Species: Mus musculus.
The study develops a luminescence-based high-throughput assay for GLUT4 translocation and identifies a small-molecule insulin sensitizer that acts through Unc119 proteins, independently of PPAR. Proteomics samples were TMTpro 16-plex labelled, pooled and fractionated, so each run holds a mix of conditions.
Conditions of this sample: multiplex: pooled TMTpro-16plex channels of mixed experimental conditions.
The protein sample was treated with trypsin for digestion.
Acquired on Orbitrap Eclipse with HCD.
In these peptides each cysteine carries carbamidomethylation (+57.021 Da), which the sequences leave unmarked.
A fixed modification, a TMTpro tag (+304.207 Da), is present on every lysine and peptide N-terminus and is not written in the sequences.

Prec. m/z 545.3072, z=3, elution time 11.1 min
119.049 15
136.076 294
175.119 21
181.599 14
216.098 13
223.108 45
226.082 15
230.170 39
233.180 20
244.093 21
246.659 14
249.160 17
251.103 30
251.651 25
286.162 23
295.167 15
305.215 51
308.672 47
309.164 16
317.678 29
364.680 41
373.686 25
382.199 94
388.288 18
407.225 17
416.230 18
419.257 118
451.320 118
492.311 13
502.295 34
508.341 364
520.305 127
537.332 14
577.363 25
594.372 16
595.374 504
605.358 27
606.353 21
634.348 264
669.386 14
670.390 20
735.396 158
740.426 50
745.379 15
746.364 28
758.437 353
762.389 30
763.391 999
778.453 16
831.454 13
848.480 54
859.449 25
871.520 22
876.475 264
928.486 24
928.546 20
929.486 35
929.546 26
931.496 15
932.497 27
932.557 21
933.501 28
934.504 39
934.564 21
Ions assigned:
* 763.391 = b4
* 595.374 = y3
* 508.341 = y2
* 758.437 = y4
* 136.076 = Imm-Y
* 876.475 = b5
* 634.348 = b3
* 735.396 = a4
* 520.305 = b2
* 419.257 = b1
* 451.320 = y1
* 848.480 = a5
* 305.215 = whole tag
* 740.426 = y4-H2O
* 223.108 = YS-CO internal
* 502.295 = b2-H2O
* 251.103 = YS internal
* 746.364 = b4-NH3
* 577.363 = y3-H2O
* 859.449 = b5-NH3
* 871.520 = y5
* 606.353 = a3
* 244.093 = NE internal
* 745.379 = b4-H2O
* 226.082 = NE-H2O internal
* 492.311 = a2
* 216.098 = TN internal
Putative peptide: NTNEIYSGK - 99%
Modifications: only the fixed ones; Precursor error: +1.8 ppm; Bond coverage: 8 of 8; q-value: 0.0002; From protein: Integrin beta-1 (Itgb1, P09055); Stretches of unproven order: none